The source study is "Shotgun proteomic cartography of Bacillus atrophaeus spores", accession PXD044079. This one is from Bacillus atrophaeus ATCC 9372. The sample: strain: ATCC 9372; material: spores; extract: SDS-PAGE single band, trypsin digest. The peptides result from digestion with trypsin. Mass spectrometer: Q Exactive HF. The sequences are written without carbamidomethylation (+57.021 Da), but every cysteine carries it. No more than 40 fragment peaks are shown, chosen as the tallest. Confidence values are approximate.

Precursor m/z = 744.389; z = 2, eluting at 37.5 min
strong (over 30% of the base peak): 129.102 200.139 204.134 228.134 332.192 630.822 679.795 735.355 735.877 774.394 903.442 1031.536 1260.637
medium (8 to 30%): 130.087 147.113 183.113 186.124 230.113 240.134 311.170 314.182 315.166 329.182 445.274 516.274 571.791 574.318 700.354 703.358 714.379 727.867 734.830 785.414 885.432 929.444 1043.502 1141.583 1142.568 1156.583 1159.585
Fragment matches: y1-H2O = 129.102, y1-NH3 = 130.087, y1 = 147.113, y2-H2O = 186.124, a2 = 200.139, y2 = 204.134, b2 = 228.134, TQ internal = 230.113, b3-H2O = 311.170, y3-H2O = 314.182, y3-NH3 = 315.166, b3 = 329.182, y3 = 332.192, y4 = 445.274, y9 2+ = 516.274, y10-NH3 2+ = 571.791, y5 = 574.318, y11 2+ = 630.822, y6 = 703.358, b6 = 714.379, precursor-NH3 2+ = 735.877, y7 = 774.394, b7 = 785.414, y8-H2O = 885.432, y8 = 903.442, y9 = 1031.536, b9 = 1043.502, y10-H2O = 1141.583, y10-NH3 = 1142.568, b10 = 1156.583, y10 = 1159.585, y11 = 1260.637
Interpretation: NLTQKEAEEIQGK (confident, 99%)
Formula: C62H106N18O24; Calculated mass: 1486.7627 Da; Intensity explained: 88%; Backbone bonds with an ion: 11 of 12; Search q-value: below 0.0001; Organism: Bacillus atrophaeus